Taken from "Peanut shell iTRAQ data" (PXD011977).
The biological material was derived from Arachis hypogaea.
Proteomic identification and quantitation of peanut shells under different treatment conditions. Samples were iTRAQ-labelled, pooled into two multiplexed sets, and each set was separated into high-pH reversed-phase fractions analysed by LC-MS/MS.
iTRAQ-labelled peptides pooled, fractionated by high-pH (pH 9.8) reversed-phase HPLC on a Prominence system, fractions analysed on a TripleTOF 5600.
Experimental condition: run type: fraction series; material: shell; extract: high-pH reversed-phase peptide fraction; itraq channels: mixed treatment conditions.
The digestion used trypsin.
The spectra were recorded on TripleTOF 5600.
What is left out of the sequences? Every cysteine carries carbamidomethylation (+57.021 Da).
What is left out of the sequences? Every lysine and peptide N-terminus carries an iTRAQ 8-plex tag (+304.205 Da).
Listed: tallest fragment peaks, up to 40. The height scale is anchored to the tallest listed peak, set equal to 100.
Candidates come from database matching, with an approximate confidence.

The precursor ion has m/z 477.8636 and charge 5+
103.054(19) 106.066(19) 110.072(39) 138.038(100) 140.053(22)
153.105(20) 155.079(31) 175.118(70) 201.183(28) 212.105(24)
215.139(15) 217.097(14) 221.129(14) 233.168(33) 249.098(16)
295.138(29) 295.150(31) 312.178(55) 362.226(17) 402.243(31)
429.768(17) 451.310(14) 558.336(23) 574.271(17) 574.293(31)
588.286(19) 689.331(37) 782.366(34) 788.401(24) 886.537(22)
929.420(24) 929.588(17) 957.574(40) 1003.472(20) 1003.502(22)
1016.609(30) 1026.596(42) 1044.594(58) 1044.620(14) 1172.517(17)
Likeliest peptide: GGRPTLASLQPGGTVTFEHR (prob. 99%)
Mods: only the fixed ones | Molecular formula: C97[13C]7H169N32[15N]O31 | Explained intensity: 45% | Bond coverage: 8 of 19 | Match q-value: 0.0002 | Precursor neutral mass: 2384.282 Da
Matched peaks: y1 at 175.12; y2 at 312.18; y4 at 588.29; y5 at 689.33; y6 at 788.40; y9 at 1003.50; b6 at 886.54; b7 at 957.57; y2-NH3 at 295.15; y3-H2O++ at 212.11; b3-NH3 at 558.34; b8-H2O at 1026.60; a7 at 929.59; int. PG at 155.08; int. TL at 215.14; H immonium at 110.07